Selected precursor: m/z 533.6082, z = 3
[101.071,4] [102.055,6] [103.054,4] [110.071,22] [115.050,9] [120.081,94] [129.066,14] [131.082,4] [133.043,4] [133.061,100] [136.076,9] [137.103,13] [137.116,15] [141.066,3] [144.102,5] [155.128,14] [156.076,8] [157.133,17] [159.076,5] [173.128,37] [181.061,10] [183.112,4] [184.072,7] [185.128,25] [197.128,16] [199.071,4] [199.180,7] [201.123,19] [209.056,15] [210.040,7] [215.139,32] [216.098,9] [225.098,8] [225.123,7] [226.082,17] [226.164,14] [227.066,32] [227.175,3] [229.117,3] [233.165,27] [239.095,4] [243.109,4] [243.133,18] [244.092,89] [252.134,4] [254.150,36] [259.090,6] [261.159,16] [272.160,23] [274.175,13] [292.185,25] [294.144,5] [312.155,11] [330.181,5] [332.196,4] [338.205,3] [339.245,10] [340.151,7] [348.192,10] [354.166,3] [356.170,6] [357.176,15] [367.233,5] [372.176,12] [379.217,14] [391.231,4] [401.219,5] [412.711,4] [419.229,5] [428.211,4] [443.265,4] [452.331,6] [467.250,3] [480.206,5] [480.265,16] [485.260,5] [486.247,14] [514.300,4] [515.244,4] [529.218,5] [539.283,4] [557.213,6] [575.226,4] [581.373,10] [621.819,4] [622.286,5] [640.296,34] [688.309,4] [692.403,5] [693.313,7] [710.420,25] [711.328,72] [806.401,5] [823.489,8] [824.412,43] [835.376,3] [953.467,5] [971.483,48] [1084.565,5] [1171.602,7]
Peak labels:
101.071: imm. Q
110.071: imm. H
120.081: imm. F
131.082: internal-AS-CO
133.043: imm. C(cam)
137.116: y1-H2O
141.066: internal-AS-H2O
155.128: y1
157.133: internal-LA-CO
159.076: internal-AS
173.128: internal-SI-CO
183.112: internal-SI-H2O
185.128: internal-LA
201.123: internal-SI
216.098: a2
225.098: internal-SH
226.082: b2-H2O
227.066: b2-NH3
233.165: internal-IF-CO
244.092: b2
254.150: internal-LAS-H2O
261.159: internal-IF
272.160: internal-LAS
274.175: y2-H2O
292.185: y2
330.181: internal-SIF-H2O
332.196: internal-FLA
340.151: b3-NH3
348.192: internal-SIF
356.170: y6²⁺
357.176: b3
379.217: y3
412.711: y7²⁺
419.229: internal-ASIF
428.211: b4
480.265: y4
486.247: y8²⁺
515.244: b5
621.819: y11²⁺
622.286: y5-H2O
640.296: y5
693.313: y6-H2O
711.328: y6
806.401: y7-H2O
824.412: y7
953.467: y8-H2O
971.483: y8
1084.565: y9
1171.602: y10
Best match: DQLASIFLAC[+57.0215]TSHK[+8.0142]
Conf.: confident, 99%
Elemental formula: C63[13C]6H111N17[15N]2O22S; Calculated monoisotopic mass: 1597.8014 Da; Backbone bonds with an ion: 12 of 13; Protein: Probable ATP-dependent RNA helicase DDX52 (DDX52, Q9Y2R4); Residues: 333-346; Organism: Homo sapiens; Neutral mass: 1597.803 Da; Residues whose order the peaks leave open: D1-Q2

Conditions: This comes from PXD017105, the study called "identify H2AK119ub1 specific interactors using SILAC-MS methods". Biological source: Homo sapiens. Sample details: strain: HEK293T; material: nuclear extract pull-down; extract: mononucleosome pull-down, in-gel digest; bait: H2AK119ub1 mononucleosome and unmodified H2A mononucleosome mixed. The proteins had been digested by trypsin. Spectra from Q Exactive, fragmentation method HCD.